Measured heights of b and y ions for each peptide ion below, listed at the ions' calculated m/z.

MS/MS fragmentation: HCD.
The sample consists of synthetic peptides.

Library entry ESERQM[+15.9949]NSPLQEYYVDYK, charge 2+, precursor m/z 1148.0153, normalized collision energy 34
147.113	27	y1
310.176	100	y2
425.203	47	y3
502.226	9	b4
524.271	20	y4
658.799	6	b11(2+)
687.335	24	y5
723.320	28	b12(2+)
777.320	6	b6
850.398	18	y6
886.383	9	b14(2+)
891.362	8	b7
978.395	23	b8
1107.499	14	y8
1188.531	15	b10
1316.590	9	b11
1317.636	12	y10
1445.633	12	b12
1608.696	9	b13

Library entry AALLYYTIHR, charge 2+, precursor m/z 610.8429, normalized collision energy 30
143.081	9	b2
175.119	13	y1
256.166	67	b3
312.178	9	y2
345.190	2	y5(2+)
369.250	13	b4
425.262	6	y3
426.722	7	y6(2+)
483.264	12	y7(2+)
526.310	22	y4
532.313	3	b5
539.806	12	y8(2+)
575.324	2	y9(2+)
689.373	59	y5
852.436	100	y6
965.520	43	y7
1078.604	8	y8

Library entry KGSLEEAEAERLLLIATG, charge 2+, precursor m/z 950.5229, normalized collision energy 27
177.087	5	y2
186.124	2	b2
248.124	3	y3
273.156	2	b3
361.208	3	y4
386.240	4	b4
474.292	4	y5
515.282	6	b5
600.796	1	b11(2+)
644.325	5	b6
657.338	3	b12(2+)
713.880	25	b13(2+)
715.362	4	b7
770.422	71	b14(2+)
826.965	100	b15(2+)
844.405	5	b8
862.483	78	b16(2+)
913.007	43	b17(2+)
915.442	3	b9
985.604	3	y9
1044.484	3	b10
1056.641	5	y10
1185.684	4	y11
1200.585	1	b11
1256.721	5	y12
1385.763	2	y13
1426.754	2	b13

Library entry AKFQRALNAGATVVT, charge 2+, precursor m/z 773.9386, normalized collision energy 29
120.066	2	y1
200.139	10	b2
219.134	18	y2
347.208	3	b3
465.269	5	b8(2+)
500.788	14	b9(2+)
529.299	10	b10(2+)
564.817	39	b11(2+)
600.838	4	y12(2+)
615.341	100	b12(2+)
631.367	6	b5
664.875	90	b13(2+)
702.405	4	b6
714.410	57	b14(2+)
815.489	11	b7
929.532	18	b8
1000.569	17	b9
1057.590	10	b10
1128.627	19	b11
1200.670	3	y12
1229.675	12	b12
1328.743	14	b13
1347.738	8	y13

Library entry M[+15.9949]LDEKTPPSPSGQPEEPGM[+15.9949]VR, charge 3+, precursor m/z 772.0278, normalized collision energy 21
261.127	10	b2
288.152	2	y5(2+)
376.154	4	b3
464.726	1	b8(2+)
465.721	100	y8(2+)
505.196	4	b4
508.242	4	b9(2+)
529.750	5	y9(2+)
556.768	2	b10(2+)
558.261	2	y10(2+)
575.297	24	y5
600.284	5	b11(2+)
628.795	4	b12(2+)
633.291	5	b5
650.304	41	y12(2+)
692.824	82	b13(2+)
693.820	24	y13(2+)
704.340	8	y6
734.339	21	b6
741.351	3	b14(2+)
742.346	4	y14(2+)
790.872	21	y15(2+)
805.872	4	b15(2+)
831.392	2	b7
833.382	5	y7
841.396	5	y16(2+)
870.393	12	b16(2+)
905.444	3	y17(2+)
930.435	93	y8
969.965	4	y18(2+)
1015.477	20	b9
1027.478	10	y19(2+)
1058.494	2	y9
1115.515	2	y10
1199.561	3	b11
1202.547	2	y11
1256.583	3	b12
1384.641	21	b13
1386.632	6	y13